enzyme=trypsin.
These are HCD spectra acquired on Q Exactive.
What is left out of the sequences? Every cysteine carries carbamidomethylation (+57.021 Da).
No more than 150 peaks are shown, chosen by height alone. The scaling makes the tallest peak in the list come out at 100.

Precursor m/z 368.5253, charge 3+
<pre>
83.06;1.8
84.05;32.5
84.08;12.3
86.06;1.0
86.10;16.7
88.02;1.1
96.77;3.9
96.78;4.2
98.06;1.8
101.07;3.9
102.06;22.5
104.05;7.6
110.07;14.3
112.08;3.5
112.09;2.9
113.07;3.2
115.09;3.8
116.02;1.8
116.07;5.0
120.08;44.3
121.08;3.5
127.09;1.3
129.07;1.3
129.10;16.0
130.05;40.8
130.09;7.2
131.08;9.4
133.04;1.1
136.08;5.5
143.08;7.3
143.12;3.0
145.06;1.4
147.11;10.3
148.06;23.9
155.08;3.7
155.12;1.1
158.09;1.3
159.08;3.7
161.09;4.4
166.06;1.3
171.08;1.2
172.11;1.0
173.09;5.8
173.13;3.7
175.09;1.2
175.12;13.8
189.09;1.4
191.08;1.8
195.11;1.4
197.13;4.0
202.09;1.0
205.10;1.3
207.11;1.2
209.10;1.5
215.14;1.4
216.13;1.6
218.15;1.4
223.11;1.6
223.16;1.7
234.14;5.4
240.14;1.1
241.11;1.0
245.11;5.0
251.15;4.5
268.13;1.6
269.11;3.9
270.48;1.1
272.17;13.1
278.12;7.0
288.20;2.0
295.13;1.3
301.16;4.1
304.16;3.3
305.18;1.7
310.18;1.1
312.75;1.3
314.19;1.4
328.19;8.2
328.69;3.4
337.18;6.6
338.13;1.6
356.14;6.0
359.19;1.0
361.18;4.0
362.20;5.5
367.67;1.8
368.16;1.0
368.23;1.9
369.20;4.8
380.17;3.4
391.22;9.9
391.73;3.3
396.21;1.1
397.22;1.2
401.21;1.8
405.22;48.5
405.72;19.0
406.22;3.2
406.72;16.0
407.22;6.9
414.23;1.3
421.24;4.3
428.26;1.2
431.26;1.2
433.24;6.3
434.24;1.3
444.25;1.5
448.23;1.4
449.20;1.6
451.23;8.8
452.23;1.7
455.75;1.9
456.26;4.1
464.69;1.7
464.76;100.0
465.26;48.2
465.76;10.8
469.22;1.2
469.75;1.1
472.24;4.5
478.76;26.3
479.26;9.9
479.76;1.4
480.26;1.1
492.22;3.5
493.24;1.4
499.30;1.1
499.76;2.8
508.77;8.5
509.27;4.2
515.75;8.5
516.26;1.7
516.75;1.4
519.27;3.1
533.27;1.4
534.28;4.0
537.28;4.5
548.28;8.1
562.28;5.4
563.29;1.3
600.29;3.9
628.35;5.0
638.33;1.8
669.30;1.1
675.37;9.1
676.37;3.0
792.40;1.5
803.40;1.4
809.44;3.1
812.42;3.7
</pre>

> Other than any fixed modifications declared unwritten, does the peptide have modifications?
No.

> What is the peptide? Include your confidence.
SGRPTRPGFE (confidence 98%)

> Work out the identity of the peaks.
84.05 imm E-H2O; 102.06 imm E; 112.09 imm R-NH3; 120.08 imm F; 121.08 imm F 13C; 130.05 y1-H2O; 145.06 b2; 148.06 y1; 295.13 y2; 301.16 b3; 328.19 b6^2; 328.69 b6^2 13C; 396.21 b8-H2O^2; 405.22 b8^2; 405.72 b8^2 13C; 406.22 b8^2 13C2; 449.20 y4; 469.75 b9-H2O^2; 478.76 b9^2; 479.26 b9^2 13C; 479.76 b9^2 13C2; 480.26 b9^2 13C3; 499.76 y9-H2O^2; 508.77 y9^2; 509.27 y9^2 13C; 638.33 b6-NH3; 792.40 b8-NH3; 803.40 y7; 809.44 b8

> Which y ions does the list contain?
y1, y2, y4, y7 and y9.